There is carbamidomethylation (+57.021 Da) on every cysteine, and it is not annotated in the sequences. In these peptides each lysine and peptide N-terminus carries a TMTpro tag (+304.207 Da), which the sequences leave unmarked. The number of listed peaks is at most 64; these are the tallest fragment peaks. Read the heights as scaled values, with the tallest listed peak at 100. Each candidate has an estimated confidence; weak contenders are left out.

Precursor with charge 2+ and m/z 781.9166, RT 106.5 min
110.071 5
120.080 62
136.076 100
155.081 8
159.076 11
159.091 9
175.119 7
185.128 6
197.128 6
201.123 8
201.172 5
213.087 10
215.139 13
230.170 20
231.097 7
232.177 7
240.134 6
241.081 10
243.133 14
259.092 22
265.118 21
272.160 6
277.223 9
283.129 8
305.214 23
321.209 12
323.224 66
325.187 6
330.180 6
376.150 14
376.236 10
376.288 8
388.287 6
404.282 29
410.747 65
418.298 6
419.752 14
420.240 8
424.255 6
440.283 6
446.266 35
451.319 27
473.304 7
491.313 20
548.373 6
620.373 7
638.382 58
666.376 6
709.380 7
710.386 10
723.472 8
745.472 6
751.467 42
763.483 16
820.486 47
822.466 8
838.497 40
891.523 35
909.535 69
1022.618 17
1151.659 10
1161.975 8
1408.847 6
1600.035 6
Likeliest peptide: VSFLSALEEYT
Match confidence: near certain
Molecular formula: C66[13C]7H112N12[15N]2O23
Calculated monoisotopic mass: 1561.8200 Da
Bonds covered: 9 of 10
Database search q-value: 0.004
Cleavage: one end was not made by the enzyme
Ions assigned:
120.080 → imm(F)
136.076 → imm(Y)
159.076 → internal SA
185.128 → internal AL
201.123 → internal LS
215.139 → internal LE-CO
231.097 → internal EE-CO
241.081 → internal EE-H2O
243.133 → internal LE
259.092 → internal EE
265.118 → y2-H2O
272.160 → internal LSA
283.129 → y2
305.214 → whole tag
376.288 → a1
404.282 → b1
473.304 → b2-H2O
491.313 → b2
620.373 → b3-H2O
638.382 → b3
723.472 → a4
751.467 → b4
820.486 → b5-H2O
838.497 → b5
891.523 → b6-H2O
909.535 → b6
1022.618 → b7
1151.659 → b8

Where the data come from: The sample was prepared from Homo sapiens. Digestion enzyme: trypsin. Acquired on Orbitrap Exploris 480 with HCD.